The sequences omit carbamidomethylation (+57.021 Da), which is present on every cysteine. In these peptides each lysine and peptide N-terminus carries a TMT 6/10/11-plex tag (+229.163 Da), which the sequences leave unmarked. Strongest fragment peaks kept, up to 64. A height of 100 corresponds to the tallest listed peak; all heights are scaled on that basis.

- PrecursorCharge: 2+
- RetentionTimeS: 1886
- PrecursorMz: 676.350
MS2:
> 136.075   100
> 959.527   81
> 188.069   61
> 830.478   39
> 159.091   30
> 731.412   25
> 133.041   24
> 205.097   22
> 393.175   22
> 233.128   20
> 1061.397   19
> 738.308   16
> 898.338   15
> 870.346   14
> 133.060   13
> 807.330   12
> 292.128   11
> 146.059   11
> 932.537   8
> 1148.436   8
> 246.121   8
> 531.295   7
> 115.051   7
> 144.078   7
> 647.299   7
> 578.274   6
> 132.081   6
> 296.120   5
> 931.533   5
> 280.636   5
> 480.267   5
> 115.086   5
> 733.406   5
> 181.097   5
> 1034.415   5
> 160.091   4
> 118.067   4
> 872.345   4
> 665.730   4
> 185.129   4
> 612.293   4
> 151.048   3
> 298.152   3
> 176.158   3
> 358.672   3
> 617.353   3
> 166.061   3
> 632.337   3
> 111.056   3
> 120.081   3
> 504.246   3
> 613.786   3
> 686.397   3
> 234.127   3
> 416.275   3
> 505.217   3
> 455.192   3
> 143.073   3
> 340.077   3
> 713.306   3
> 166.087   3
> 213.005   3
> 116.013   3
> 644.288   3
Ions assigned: y1 133.060; imm(Y) 136.075; y2 296.120; y3 393.175; b2 416.275; b3 531.295; b4 632.337; b5 731.412; b6 830.478; b7 959.527
Likeliest peptide: VSDTVVEPYN [0.99]
Modified residues: only the fixed ones
Matched intensity: 41%
Precursor neutral mass: 1350.685 Da

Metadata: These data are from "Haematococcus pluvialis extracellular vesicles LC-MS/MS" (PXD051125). Sample conditions: organism: Haematococcus pluvialis; material: extracellular vesicles from culture medium; treatment: high light (350 µmol/m2/s) and sodium acetate (45 mM) stress; extract: exosome protein extraction kit, tryptic peptides; method: TMT labelling, HPLC fractionation, LC-MS/MS. Digestion of the proteins employed trypsin.